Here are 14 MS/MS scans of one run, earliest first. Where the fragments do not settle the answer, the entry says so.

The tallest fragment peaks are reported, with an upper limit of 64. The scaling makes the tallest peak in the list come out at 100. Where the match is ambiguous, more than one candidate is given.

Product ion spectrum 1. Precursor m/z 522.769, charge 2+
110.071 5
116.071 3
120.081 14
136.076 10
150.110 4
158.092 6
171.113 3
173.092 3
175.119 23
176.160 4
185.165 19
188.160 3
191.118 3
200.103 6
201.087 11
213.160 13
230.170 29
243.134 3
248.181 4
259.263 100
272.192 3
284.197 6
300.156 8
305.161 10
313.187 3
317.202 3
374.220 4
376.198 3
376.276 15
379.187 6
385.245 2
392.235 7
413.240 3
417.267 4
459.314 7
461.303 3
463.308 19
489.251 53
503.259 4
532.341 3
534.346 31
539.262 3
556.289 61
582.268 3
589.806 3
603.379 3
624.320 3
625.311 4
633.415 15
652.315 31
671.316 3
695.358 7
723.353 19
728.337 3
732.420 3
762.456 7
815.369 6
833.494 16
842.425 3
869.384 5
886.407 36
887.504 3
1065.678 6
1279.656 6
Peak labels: y1 +R at 175.119; y4 +YAF at 556.289; y5 +N[+0.9840] at 671.316; y6 +G at 728.337; b1 +[+229.1629]-S at 317.202; b2 +G at 374.220; b3 +N[+0.9840] at 489.251; b4 +Y at 652.315; b5 +A at 723.353; y1-NH3 at 158.092; y2-NH3 at 305.161; y3-NH3 at 376.198; y4-NH3 at 539.262; a4 at 624.320; a5 at 695.358; F immonium at 120.081; Y immonium at 136.076; cleaved tag at 230.170
Interpretation: [+229.1629]-SGN[+0.9840]YAFR
Probability correct: 0.99
Competing matches: none

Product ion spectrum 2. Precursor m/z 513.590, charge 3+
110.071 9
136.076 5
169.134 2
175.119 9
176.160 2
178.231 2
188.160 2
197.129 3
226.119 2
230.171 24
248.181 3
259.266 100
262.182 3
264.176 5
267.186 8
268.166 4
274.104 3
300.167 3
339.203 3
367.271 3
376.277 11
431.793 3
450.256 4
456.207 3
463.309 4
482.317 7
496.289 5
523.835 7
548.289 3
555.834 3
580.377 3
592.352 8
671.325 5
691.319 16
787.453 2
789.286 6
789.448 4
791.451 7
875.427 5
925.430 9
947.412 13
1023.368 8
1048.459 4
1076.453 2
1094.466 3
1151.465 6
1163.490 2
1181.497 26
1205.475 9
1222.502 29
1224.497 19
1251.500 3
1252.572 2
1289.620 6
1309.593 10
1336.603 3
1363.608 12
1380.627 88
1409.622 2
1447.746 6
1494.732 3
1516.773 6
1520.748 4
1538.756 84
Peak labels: y1 +K[+229.1629] at 376.277; y2 +S at 463.309; y3 +E at 592.352; y8 at 1252.572; b2 +[+229.1629]-GY at 450.256; b6 at 947.412; b7 +E at 1076.453; b8 +S at 1163.490; a7 at 1048.459; precursor at 1538.756; Y immonium at 136.076; cleaved tag at 230.171
Interpretation: [+229.1629]-GYVC[+57.0215]TDESK[+229.1629] with a sodium ion in place of a proton (+21.982 Da); the site is not settled
Probability correct: 0.40
Competing matches: none

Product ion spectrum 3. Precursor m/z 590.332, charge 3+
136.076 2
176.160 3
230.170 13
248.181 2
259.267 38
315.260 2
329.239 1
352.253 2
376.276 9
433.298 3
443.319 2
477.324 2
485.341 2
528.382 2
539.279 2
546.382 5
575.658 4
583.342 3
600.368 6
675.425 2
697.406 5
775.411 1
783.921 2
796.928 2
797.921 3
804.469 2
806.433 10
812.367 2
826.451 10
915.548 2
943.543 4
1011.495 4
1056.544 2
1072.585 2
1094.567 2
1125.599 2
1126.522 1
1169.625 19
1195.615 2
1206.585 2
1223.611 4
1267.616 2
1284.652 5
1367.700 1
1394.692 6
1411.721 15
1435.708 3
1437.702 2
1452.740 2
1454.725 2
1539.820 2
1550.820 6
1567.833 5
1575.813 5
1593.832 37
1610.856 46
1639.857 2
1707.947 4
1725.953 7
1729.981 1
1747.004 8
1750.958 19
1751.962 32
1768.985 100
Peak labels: y1 +K[+229.1629] at 376.276; y2 +G at 433.298; y3 +L at 546.382; y4 +E[+21.9819] at 697.406; y5 +E at 826.451; y7 +TE at 1056.544; y8 +L at 1169.625; y9 +D at 1284.652; b1 +[+229.1629]-V at 329.239; b2 +R at 485.341; b3 +D at 600.368; b6 +LTE at 943.543; b7 +E at 1072.585; b8 +E[+21.9819] at 1223.611; y9-NH3 at 1267.616; b3-NH3 at 583.342; b8-NH3 at 1206.585; a6 at 915.548; a8 at 1195.615; precursor at 1768.985; cleaved tag at 230.170
Interpretation: [+229.1629]-VRDLTEEELGK[+229.1629] with a sodium ion in place of a proton (+21.982 Da) (unlocalised)
Probability correct: 0.90
Competing matches: none

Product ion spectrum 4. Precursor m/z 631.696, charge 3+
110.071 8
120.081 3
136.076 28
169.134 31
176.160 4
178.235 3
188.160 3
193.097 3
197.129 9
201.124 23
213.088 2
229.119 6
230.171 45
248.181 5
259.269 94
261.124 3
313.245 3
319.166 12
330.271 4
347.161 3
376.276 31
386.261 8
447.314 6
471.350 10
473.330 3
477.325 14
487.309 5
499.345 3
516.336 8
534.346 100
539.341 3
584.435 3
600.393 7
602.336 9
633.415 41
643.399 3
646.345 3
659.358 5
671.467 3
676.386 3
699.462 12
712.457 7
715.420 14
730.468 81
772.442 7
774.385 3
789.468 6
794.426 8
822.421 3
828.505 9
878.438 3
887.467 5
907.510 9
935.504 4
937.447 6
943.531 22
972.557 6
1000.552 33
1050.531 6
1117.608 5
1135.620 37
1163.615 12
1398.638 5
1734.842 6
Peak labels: y1 +K[+229.1629] at 376.276; y2 +T at 477.325; y3 +G at 534.346; y4 +V at 633.415; y5 +P at 730.468; b2 +DI at 229.119; b4 +LK[+229.1629] at 699.462; b5 +E at 828.505; b6 +D at 943.531; b7 +G at 1000.552; b8 +Y at 1163.615; y3-H2O at 516.336; y5-H2O at 712.457; a2 at 201.124; a4 at 671.467; a7 at 972.557; a8 at 1135.620; PV-CO internal at 169.134; PV internal at 197.129; YP internal at 261.124; LK[+229.1629] internal at 471.350; K[+229.1629]E internal at 487.309; ILK[+229.1629] internal at 584.435; LK[+229.1629]E internal at 600.393; K[+229.1629]ED internal at 602.336; K[+229.1629]EDG internal at 659.358; LK[+229.1629]ED internal at 715.420; Y immonium at 136.076; cleaved tag at 230.171
Interpretation: DILK[+229.1629]EDGYPVGTK[+229.1629]
Probability correct: 0.99
Competing matches: none

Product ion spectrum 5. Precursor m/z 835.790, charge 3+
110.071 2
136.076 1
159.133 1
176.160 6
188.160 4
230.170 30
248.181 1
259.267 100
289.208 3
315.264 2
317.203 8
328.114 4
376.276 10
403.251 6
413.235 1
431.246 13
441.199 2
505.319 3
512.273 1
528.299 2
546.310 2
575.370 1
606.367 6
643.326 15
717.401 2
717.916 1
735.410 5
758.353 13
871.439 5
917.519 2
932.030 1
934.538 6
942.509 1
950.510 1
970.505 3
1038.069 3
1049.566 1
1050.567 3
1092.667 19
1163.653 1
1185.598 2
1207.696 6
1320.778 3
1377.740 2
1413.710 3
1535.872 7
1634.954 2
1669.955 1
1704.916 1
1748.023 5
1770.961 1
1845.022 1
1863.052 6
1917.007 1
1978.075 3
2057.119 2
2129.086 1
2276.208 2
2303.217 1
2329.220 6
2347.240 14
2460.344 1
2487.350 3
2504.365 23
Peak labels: y1 +K[+229.1629] at 376.276; y2 +E at 505.319; y3 +T at 606.367; y4 +E at 735.410; y5 +K[+229.1629] at 1092.667; y6 +D at 1207.696; y7 +I at 1320.778; y8++ +N at 717.916; y9 +T at 1535.872; y10 +V at 1634.954; y11 +L at 1748.023; y12 +D at 1863.052; y12++ at 932.030; y13 +N[+0.9840] at 1978.075; y14++ +P at 1038.069; b1 +[+229.1629]-S at 317.203; b2 +N at 431.246; b3 +P at 528.299; b4 +N[+0.9840] at 643.326; b5 +D at 758.353; b6 +L at 871.439; b7 +V at 970.505; b9 +TN at 1185.598; b11 +ID at 1413.710; b12 +K[+229.1629] at 1770.961; b13++ +E at 950.510; y4-H2O at 717.401; y14-H2O at 2057.119; b2-H2O at 413.235; a1 at 289.208; a2 at 403.251; a7 at 942.509; PN[+0.9840]D internal at 328.114; PN[+0.9840]DL internal at 441.199; cleaved tag at 230.170
Interpretation: [+229.1629]-SNPN[+0.9840]DLVTNIDK[+229.1629]ETEK[+229.1629]
Probability correct: 0.99
Competing matches: none

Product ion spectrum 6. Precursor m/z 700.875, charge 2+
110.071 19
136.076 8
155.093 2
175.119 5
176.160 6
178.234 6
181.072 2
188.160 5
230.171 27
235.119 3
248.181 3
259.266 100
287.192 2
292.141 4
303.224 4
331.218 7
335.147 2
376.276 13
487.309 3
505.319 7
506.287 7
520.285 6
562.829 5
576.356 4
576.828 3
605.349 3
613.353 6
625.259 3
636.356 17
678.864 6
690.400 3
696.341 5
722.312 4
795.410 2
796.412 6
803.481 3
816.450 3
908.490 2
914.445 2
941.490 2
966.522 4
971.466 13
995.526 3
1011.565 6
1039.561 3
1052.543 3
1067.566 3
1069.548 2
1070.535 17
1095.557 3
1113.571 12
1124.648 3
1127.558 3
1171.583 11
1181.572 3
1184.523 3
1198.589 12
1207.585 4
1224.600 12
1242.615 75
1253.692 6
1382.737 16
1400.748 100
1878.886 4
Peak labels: none
Interpretation: unassigned

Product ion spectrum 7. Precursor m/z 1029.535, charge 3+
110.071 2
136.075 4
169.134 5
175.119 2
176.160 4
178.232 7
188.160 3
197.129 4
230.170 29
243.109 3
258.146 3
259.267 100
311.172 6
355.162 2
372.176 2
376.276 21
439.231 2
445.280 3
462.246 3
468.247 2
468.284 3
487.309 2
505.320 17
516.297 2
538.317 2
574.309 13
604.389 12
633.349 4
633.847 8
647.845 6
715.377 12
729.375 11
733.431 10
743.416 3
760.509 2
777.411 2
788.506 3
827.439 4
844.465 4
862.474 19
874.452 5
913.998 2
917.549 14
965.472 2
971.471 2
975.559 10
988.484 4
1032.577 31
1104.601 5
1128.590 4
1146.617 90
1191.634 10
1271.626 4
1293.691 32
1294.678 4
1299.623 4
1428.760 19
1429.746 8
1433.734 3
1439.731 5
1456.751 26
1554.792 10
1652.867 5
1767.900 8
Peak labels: y1 +K[+229.1629] at 376.276; y2 +E at 505.320; y3 +V at 604.389; y4 +E at 733.431; y5 +E at 862.474; y6 +I at 975.559; y7 +E at 1104.601; y8 +S at 1191.634; y10 +NQ at 1433.734; b3 +[+229.1629]-SNK[+229.1629] at 788.506; b4 +E at 917.549; b5 +N[+0.9840] at 1032.577; b6++ +D at 574.309; b7 +F at 1294.678; b7++ at 647.845; b8++ +Y at 729.375; b9 +P at 1554.792; b10++ +V at 827.439; b11 +N at 1767.900; y2-H2O at 487.309; y5-H2O at 844.465; b8-H2O at 1439.731; a3 at 760.509; PVN internal at 311.172; EIE internal at 372.176; PVNQ internal at 439.231; Y immonium at 136.075; cleaved tag at 230.170
Interpretation: [+229.1629]-SNK[+229.1629]EN[+0.9840]DFYPVNQSEIEEVEK[+229.1629]
Probability correct: 0.50
Competing matches: [+229.1629]-SNK[+229.1629]ENDFYPVNQSEIEEVEK[+229.1629] picked at isotope +1, probability 0.35; [+229.1629]-SNK[+229.1629]ENDFYPVN[+0.9840]QSEIEEVEK[+229.1629], probability 0.05

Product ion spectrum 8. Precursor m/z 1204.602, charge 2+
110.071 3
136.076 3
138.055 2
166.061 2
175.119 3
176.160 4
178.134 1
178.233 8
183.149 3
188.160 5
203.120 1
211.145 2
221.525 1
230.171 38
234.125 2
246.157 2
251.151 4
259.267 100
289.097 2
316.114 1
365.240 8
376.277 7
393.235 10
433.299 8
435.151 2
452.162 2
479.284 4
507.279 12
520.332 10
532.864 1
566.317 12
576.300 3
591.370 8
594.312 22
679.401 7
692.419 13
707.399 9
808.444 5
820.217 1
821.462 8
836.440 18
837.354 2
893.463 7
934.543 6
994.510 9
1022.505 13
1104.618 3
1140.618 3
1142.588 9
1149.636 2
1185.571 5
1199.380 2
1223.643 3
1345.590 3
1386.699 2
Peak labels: y1 +K[+229.1629] at 376.277; y2 +G at 433.299; y3 +S at 520.332; y4 +A at 591.370; y5 +T at 692.419; y6 +E at 821.462; y7 +I at 934.543; b1 +[+229.1629]-Y at 393.235; b2 +N at 507.279; b3 +S at 594.312; b4 +I at 707.399; b5 +E at 836.440; b6 +G at 893.463; b7 +E at 1022.505; b8 +Y at 1185.571; b9 +C[+57.0215] at 1345.590; b3-H2O at 576.300; a1 at 365.240; a2 at 479.284; a3 at 566.317; a4 at 679.401; a5 at 808.444; a7 at 994.510; C[+57.0215]Q internal at 289.097; EGE internal at 316.114; YC[+57.0215]Q internal at 452.162; Y immonium at 136.076; cleaved tag at 230.171
Interpretation: [+229.1629]-YNSIEGEYC[+57.0215]QIETASGK[+229.1629] picked at isotope +1
Probability correct: 0.98
Competing matches: none

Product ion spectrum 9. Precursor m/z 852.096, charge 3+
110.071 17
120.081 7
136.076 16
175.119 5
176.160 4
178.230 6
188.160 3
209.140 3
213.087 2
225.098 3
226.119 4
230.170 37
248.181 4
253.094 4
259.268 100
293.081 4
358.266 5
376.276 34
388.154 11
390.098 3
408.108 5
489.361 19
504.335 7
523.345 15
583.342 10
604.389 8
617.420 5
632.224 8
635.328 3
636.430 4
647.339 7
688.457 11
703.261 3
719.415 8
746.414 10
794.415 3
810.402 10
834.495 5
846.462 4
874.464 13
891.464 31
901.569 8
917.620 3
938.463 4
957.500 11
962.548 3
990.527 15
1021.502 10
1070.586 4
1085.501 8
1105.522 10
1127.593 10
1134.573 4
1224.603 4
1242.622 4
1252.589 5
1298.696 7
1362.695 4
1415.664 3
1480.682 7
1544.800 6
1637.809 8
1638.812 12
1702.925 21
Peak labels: y1 +K[+229.1629] at 376.276; y2 +F at 523.345; y3 +I at 636.430; b8 at 1105.522; b9 +F at 1252.589; b10 +Y at 1415.664; y1-H2O at 358.266; y5-CH4SO at 834.495; y6-CH4SO at 962.548; a9 at 1224.603; F immonium at 120.081; Y immonium at 136.076; cleaved tag at 230.170
Interpretation: K[+229.1629]TGTEEDDFYLQDM[+15.9949]IFK[+229.1629]
Probability correct: 0.70
Competing matches: [+229.1629]-KTGTEEDDFYLQDM[+15.9949]IFK[+229.1629], probability 0.15
Too few site-determining ions to place the modification firmly.

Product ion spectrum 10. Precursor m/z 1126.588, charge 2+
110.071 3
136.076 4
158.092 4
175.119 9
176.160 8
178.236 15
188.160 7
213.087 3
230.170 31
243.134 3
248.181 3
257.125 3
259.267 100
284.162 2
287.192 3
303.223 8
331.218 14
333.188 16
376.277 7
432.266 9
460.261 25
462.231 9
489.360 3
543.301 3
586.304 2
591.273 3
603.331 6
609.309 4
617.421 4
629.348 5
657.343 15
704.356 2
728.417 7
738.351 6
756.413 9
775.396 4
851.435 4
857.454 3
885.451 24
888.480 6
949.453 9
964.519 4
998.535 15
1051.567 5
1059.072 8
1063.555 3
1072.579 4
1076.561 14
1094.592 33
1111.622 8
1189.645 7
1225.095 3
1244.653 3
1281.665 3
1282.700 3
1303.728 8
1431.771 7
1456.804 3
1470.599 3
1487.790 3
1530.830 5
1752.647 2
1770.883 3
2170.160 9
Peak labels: y1 +K[+229.1629] at 376.277; y4 +GIA at 617.421; b1 +[+229.1629]-T at 331.218; b3 +YD at 609.309; b4 +E at 738.351; b5 +I at 851.435; b6 +L at 964.519; a1 at 303.223; Y immonium at 136.076; cleaved tag at 230.170
Interpretation: [+229.1629]-TYDEILYETYN[+0.9840]GIAK[+229.1629]
Probability correct: 0.65
Competing matches: none

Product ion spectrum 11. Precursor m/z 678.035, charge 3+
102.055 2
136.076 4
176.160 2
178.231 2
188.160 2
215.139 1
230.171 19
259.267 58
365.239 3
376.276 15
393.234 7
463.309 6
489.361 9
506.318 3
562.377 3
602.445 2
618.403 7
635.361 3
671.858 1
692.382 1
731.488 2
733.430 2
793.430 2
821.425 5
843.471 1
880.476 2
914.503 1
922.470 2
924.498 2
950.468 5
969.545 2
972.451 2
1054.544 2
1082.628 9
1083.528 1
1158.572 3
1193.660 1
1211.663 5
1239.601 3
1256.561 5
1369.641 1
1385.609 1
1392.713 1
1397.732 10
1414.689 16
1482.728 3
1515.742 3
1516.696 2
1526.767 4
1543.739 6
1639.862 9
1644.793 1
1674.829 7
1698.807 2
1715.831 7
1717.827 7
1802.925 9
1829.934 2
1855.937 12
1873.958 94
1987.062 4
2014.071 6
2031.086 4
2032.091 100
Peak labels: y1 +K[+229.1629] at 376.276; y2 +L at 489.361; y3 +E at 618.403; y6 +TID[+21.9819] at 969.545; y7 +I at 1082.628; y8 +E at 1211.663; y10 +GE at 1397.732; y11 +E at 1526.767; y12 +L at 1639.862; b1 +[+229.1629]-Y at 393.234; b2 +L at 506.318; b3 +E at 635.361; b4 +G at 692.382; b5 +E at 821.425; b6 +E at 950.468; b10 at 1414.689; b11 +E at 1543.739; y8-H2O at 1193.660; a1 at 365.239; a5 at 793.430; a6 at 922.470; a11 at 1515.742; precursor at 2032.091; E immonium at 102.055; Y immonium at 136.076; cleaved tag at 230.171
Interpretation: [+229.1629]-YLEGEEITIDELK[+229.1629] with a sodium ion in place of a proton (+21.982 Da); the site is not settled
Probability correct: 0.90
Competing matches: none

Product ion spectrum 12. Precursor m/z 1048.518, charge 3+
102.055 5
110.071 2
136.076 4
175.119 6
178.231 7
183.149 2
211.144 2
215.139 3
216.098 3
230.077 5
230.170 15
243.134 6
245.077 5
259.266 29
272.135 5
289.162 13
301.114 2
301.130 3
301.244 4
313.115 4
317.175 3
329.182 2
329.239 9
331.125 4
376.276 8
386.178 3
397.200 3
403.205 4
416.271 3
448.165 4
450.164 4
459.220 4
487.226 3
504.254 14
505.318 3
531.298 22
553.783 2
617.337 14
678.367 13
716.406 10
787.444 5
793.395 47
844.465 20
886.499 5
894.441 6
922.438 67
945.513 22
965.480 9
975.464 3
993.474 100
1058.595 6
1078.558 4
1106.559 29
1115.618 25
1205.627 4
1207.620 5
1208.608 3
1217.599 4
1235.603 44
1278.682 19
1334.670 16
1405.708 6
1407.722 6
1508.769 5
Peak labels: y1 +R at 175.119; y2 +N at 289.162; y3 +N at 403.205; y4 +T at 504.254; y5 +I at 617.337; y6 +V at 716.406; y7 +A at 787.444; y8 +G at 844.465; y9 +T at 945.513; y10 +L at 1058.595; y11 +G at 1115.618; y12 +Y at 1278.682; y13 +E at 1407.722; y14 +T at 1508.769; b1 +[+229.1629]-V at 329.239; b2 +S at 416.271; b3 +D at 531.298; b4 +F at 678.367; b5 +D at 793.395; b6 +E at 922.438; b7 +A at 993.474; b8 +L at 1106.559; b9 +E at 1235.603; b10 +V at 1334.670; b11 +A at 1405.708; y2-NH3 at 272.135; y3-NH3 at 386.178; y4-NH3 at 487.226; b7-H2O at 975.464; b9-H2O at 1217.599; a1 at 301.244; a6 at 894.441; a7 at 965.480; a8 at 1078.558; LT internal at 215.139; TN internal at 216.098; NN[+0.9840] internal at 230.077; LE internal at 243.134; DE internal at 245.077; ANN[+0.9840] internal at 301.114; NN[+0.9840]T-H2O internal at 313.115; ITN internal at 329.182; NN[+0.9840]T internal at 331.125; E immonium at 102.055; Y immonium at 136.076; cleaved tag at 230.170
Interpretation: [+229.1629]-VSDFDEALEVANN[+0.9840]TEYGLTGAVITNNR picked at isotope +1
Probability correct: 0.55
Competing matches: [+229.1629]-VSDFDEALEVAN[+0.9840]NTEYGLTGAVITNNR picked at isotope +1, probability 0.30

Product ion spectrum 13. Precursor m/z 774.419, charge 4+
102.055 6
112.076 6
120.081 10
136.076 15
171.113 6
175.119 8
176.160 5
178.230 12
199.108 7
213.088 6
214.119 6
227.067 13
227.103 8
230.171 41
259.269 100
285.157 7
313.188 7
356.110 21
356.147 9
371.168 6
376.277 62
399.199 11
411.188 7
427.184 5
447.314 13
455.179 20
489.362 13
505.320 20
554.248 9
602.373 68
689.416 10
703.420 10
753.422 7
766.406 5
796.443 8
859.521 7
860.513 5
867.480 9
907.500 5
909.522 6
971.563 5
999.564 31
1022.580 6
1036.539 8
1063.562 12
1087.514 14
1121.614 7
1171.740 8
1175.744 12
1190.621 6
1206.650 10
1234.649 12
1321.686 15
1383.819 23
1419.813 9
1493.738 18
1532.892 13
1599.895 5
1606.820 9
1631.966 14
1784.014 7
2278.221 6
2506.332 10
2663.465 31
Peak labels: y1 +K[+229.1629] at 376.277; y2 +A at 447.314; b6 at 860.513; y8-NH3 at 1121.614; b15-H2O++ at 867.480; Y immonium at 136.076; cleaved tag at 230.171
Interpretation: [+229.1629]-LGYPSILINNAAHSASDNYVSLDAK[+229.1629] picked at isotope +3
Probability correct: 0.50
Competing matches: none

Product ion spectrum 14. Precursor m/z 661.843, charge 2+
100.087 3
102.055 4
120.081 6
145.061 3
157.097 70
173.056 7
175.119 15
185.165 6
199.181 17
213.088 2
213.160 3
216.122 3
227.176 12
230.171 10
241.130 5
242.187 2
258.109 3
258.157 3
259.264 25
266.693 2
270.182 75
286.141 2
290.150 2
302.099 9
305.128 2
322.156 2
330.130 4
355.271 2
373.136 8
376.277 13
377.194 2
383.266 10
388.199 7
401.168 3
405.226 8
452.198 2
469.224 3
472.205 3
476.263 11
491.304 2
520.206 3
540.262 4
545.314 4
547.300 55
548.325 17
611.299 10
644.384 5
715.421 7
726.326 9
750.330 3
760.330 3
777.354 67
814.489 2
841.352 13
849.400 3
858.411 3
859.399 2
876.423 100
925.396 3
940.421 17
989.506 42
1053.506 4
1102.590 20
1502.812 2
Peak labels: none
Interpretation: none found

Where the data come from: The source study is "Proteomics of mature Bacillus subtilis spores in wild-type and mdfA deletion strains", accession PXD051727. The biological material was derived from Bacillus subtilis PY79. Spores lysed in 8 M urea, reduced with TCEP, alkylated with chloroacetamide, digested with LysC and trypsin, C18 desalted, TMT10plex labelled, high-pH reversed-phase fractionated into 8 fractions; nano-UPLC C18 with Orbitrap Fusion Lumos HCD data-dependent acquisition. Recorded for this sample: strain: PY79; material: mature spores; extract: high pH reversed-phase peptide fraction; fraction: 2. The proteins underwent trypsin digestion.